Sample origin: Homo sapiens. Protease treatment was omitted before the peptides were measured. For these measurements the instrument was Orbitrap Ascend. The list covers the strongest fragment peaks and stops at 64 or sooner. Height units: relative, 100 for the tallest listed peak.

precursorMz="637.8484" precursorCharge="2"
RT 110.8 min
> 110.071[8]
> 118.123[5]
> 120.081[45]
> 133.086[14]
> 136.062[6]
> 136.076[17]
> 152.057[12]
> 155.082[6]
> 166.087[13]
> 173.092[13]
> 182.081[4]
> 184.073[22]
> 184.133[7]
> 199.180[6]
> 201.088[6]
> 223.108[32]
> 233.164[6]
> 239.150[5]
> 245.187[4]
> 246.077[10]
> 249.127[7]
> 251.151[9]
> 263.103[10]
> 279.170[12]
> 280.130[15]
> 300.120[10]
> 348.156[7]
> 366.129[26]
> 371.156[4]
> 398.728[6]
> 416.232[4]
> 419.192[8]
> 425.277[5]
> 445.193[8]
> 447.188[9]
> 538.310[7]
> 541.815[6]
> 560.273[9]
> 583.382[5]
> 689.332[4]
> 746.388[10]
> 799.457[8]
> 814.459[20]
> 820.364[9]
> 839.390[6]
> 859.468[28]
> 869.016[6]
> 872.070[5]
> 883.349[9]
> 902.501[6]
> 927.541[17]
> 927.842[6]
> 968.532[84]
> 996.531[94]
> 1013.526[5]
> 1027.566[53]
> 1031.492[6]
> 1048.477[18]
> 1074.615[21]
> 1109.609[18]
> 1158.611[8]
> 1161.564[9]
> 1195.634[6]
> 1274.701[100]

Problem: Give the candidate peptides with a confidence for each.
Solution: AEFLERLHLF (99%)

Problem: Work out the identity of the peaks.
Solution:
y1 +F: 166.087
y2 +L: 279.170
y3 +H: 416.232
y6 +ERL: 814.459
y7 +L: 927.541
y8 +F: 1074.615
b2 +AE: 201.088
b3 +F: 348.156
b6 +LER: 746.388
b7 +L: 859.468
b8 +H: 996.531
b9 +L: 1109.609
y6-H2O 2+: 398.728
a2: 173.092
a8: 968.532
precursor: 1274.701
H immonium: 110.071
F immonium: 120.081
Likely co-fragmented peptide: KLLDISELDMV (2+), giving y2 249.127, b5 583.382, b7 799.457, b9 1027.566, b10 1158.611